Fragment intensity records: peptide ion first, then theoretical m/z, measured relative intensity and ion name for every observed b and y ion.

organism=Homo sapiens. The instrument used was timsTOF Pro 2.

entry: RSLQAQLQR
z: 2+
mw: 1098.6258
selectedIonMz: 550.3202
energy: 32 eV
mz: [943.532, 856.500, 797.463, 743.416, 684.379, 615.357, 485.283, 357.224, 303.178]
intensity: [1000, 323, 177, 338, 588, 294, 706, 162, 323]
assignment: ["y_8", "y_7", "b_7", "y_6", "b_6", "y_5", "b_4", "b_3", "y_2"]

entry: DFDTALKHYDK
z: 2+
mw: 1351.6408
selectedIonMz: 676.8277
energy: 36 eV
mz: [1206.543, 1091.516, 1090.553, 975.526, 874.478, 803.441, 690.357, 562.262, 550.214, 425.203, 378.130, 263.103]
intensity: [311, 162, 297, 162, 771, 297, 378, 459, 149, 541, 1000, 811]
assignment: ["b_10", "b_9", "y_9", "y_8", "y_7", "y_6", "y_5", "y_4", "b_5", "y_3", "b_3", "b_2"]

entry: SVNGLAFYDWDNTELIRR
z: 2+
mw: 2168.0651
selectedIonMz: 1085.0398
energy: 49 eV
mz: [1202.628, 1153.531, 967.452, 901.521, 557.388, 358.172]
intensity: [175, 333, 857, 1000, 841, 1000]
assignment: ["y_9", "b_10", "b_9", "y_7", "y_4", "b_4"]

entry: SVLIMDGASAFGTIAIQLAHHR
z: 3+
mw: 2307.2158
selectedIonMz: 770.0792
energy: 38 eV
mz: [1363.759, 1250.609, 1216.691, 1159.669, 1061.565, 1058.622, 948.481, 945.538, 882.961, 874.501, 874.434, 761.418, 761.417, 717.902, 682.383, 633.358, 608.849, 580.338, 520.274, 449.237, 413.276, 312.178, 300.192]
intensity: [341, 318, 220, 182, 182, 341, 167, 447, 651, 326, 167, 538, 235, 197, 167, 197, 99, 386, 788, 212, 614, 326, 1000]
assignment: ["y_12", "b_13", "y_11", "y_10", "y_20 2+", "y_9", "y_18 2+", "y_8", "y_17 2+", "y_7", "b_9", "y_14 2+", "y_6", "y_13 2+", "y_12 2+", "y_5", "y_11 2+", "y_10 2+", "y_4", "y_3", "b_4", "y_2", "b_3"]

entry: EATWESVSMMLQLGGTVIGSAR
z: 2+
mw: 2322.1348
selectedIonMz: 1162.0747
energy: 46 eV
mz: [1393.613, 1265.554, 1058.595, 930.537, 817.453, 760.431, 602.362, 503.294, 488.214, 390.210, 333.188]
intensity: [379, 726, 379, 568, 116, 526, 116, 537, 1000, 863, 305]
assignment: ["b_12", "b_11", "y_11", "y_10", "y_9", "y_8", "y_6", "y_5", "b_4", "y_4", "y_3"]

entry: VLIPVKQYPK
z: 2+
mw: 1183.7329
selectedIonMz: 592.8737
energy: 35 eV
mz: [972.588, 859.504, 762.451, 663.382, 535.287, 407.229, 244.166, 213.160]
intensity: [702, 1000, 240, 510, 539, 289, 635, 750]
assignment: ["y_8", "y_7", "y_6", "y_5", "y_4", "y_3", "y_2", "b_2"]

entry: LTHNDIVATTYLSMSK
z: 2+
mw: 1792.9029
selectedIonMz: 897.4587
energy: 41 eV
mz: [1442.720, 1342.700, 1328.677, 1213.650, 1100.566, 1001.497, 930.460, 864.457, 829.412, 793.420, 728.365, 694.352, 581.268, 565.301, 466.241, 452.217, 365.185, 352.198]
intensity: [390, 186, 729, 186, 407, 169, 475, 441, 407, 441, 644, 796, 169, 1000, 610, 373, 441, 932]
assignment: ["y_13", "b_12", "y_12", "y_11", "y_10", "y_9", "y_8", "b_8", "y_7", "b_7", "y_6", "b_6", "b_5", "y_5", "b_4", "y_4", "y_3", "b_3"]

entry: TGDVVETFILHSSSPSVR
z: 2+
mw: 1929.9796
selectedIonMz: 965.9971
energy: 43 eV
mz: [1459.754, 1330.711, 1299.658, 1229.664, 1082.595, 1075.567, 969.511, 856.427, 849.399, 719.368, 702.330, 632.336, 601.283, 545.304, 472.240, 458.272, 373.172, 274.103]
intensity: [351, 106, 117, 106, 340, 724, 447, 106, 330, 223, 106, 383, 542, 266, 585, 362, 458, 1000]
assignment: ["y_13", "y_12", "b_12", "y_11", "y_10", "b_10", "y_9", "y_8", "b_8", "y_7", "b_7", "y_6", "b_6", "y_5", "b_5", "y_4", "b_4", "b_3"]

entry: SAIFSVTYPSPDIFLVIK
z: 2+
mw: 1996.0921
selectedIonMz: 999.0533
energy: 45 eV
mz: [1578.878, 1491.846, 1392.777, 1291.730, 1128.666, 1031.614, 944.582, 869.440, 732.502, 706.377, 619.418, 605.329, 506.261, 472.349, 419.229, 359.265, 272.160]
intensity: [64, 70, 179, 391, 1000, 70, 346, 314, 173, 269, 160, 135, 224, 295, 314, 449, 218]
assignment: ["y_14", "y_13", "y_12", "y_11", "y_10", "y_9", "y_8", "b_8", "y_6", "b_7", "y_5", "b_6", "b_5", "y_4", "b_4", "y_3", "b_3"]

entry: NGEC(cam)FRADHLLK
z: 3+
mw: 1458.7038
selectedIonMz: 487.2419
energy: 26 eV
mz: [835.352, 673.338, 644.827, 625.367, 580.306, 544.222, 510.340, 500.290, 426.756, 373.281]
intensity: [119, 488, 119, 643, 976, 1000, 917, 167, 929, 310]
assignment: ["b_7", "y_11 2+", "y_10 2+", "y_5", "y_9 2+", "b_9 2+", "y_4", "y_8 2+", "y_7 2+", "y_3"]

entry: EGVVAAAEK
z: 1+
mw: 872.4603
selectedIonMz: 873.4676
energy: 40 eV
mz: [744.425, 727.362, 598.320, 588.335, 527.282, 489.267, 418.230, 347.193]
intensity: [1000, 245, 962, 792, 509, 434, 453, 509]
assignment: ["y_8", "b_8", "b_7", "y_6", "b_6", "y_5", "y_4", "y_3"]

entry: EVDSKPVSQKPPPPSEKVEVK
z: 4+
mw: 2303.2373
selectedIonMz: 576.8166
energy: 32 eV
mz: [1109.620, 1012.567, 915.515, 603.840, 555.314, 506.787, 458.261, 431.177]
intensity: [265, 182, 76, 341, 591, 356, 1000, 76]
assignment: ["y_10", "y_9", "y_8", "y_11 2+", "y_10 2+", "y_9 2+", "y_8 2+", "b_4"]

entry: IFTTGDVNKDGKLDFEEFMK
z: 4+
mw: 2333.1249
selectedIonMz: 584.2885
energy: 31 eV
mz: [1186.581, 1058.486, 945.402, 936.446, 850.422, 830.375, 743.866, 683.307, 679.818, 622.305, 554.264, 425.222, 278.153]
intensity: [461, 523, 631, 738, 785, 323, 938, 477, 323, 154, 154, 338, 1000]
assignment: ["y_9", "y_8", "y_7", "y_16 2+", "y_14 2+", "y_6", "y_12 2+", "y_5", "y_11 2+", "y_10 2+", "y_4", "y_3", "y_2"]